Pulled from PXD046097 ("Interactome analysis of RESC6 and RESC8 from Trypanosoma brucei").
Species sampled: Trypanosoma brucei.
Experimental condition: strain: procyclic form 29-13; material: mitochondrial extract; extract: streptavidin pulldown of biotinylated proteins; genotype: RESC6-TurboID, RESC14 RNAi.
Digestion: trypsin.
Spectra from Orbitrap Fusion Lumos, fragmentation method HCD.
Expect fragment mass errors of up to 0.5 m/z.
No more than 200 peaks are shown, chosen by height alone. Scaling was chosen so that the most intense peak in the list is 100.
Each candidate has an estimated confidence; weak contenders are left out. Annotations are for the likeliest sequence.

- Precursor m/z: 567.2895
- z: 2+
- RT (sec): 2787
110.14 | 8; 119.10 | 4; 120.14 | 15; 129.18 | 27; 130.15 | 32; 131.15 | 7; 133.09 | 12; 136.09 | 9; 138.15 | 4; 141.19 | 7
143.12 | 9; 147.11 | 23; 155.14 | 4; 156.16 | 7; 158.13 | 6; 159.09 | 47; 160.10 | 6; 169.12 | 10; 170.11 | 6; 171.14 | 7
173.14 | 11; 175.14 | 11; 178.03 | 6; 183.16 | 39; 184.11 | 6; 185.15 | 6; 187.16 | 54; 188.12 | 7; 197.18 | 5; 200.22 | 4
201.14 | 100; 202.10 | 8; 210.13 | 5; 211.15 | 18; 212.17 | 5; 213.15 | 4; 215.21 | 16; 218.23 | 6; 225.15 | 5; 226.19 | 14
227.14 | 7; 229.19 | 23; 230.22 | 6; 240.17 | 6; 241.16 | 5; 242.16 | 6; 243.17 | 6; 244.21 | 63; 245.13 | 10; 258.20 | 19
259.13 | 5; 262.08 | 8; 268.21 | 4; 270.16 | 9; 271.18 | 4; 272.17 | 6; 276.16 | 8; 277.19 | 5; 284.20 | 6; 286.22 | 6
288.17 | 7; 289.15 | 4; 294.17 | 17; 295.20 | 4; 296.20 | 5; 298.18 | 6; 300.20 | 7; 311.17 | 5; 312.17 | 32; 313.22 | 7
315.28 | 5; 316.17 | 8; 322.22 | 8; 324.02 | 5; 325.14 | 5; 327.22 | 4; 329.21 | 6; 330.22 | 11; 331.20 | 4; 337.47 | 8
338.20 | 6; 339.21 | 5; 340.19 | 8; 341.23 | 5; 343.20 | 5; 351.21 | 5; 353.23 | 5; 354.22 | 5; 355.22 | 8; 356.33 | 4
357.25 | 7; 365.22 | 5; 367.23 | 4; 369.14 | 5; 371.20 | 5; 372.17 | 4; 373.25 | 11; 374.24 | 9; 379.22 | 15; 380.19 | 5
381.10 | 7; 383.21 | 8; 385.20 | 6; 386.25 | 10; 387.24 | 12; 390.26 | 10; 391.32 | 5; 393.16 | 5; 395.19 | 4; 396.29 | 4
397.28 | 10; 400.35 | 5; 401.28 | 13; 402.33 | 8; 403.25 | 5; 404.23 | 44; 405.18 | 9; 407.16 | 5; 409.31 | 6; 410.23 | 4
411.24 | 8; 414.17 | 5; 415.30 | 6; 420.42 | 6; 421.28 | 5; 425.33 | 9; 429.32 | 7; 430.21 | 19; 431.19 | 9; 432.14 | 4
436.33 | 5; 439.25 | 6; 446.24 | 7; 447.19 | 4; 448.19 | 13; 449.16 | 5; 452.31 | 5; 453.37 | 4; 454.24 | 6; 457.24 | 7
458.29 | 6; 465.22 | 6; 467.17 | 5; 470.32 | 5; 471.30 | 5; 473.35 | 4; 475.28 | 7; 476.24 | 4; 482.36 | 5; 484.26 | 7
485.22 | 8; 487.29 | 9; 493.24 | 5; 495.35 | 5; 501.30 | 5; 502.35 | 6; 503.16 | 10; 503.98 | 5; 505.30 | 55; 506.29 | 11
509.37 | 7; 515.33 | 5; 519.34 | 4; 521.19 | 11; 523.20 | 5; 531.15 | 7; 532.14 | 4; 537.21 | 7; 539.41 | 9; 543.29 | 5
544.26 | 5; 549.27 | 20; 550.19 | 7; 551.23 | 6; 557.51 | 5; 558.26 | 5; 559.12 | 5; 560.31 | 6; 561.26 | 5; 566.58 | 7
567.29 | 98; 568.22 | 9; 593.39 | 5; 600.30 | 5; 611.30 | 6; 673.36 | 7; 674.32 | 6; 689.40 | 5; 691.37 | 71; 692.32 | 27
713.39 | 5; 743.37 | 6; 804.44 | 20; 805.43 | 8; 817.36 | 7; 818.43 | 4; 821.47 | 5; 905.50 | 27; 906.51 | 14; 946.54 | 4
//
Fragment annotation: 147.11 y1; 244.21 y2; 404.23 y3; 505.30 y4; 691.37 y5; 804.44 y6; 905.50 y7; 229.19 b2; 330.22 b3; 129.18 y1-H2O; 130.15 y1-NH3; 226.19 y2-H2O; 386.25 y3-H2O; 387.24 y3-NH3; 487.29 y4-H2O; 673.36 y5-H2O; 211.15 b2-H2O; 312.17 b3-H2O; 425.33 b4-H2O; 201.14 a2; 159.09 W immonium; 405.18 y3 isotope; 506.29 y4 isotope; 692.32 y5 isotope; 805.43 y6 isotope; 906.51 y7 isotope
Assignment: EVTLWTC(cam)PK
Estimated probability: 99%
Modifications: carbamidomethylation on C7; Chemical formula: C51H80N12O15S; Error: +5.1 ppm; Matched intensity: 35%; Bond coverage: 7 of 8; Organism: Trypanosoma brucei; Observed mass: 1132.564 Da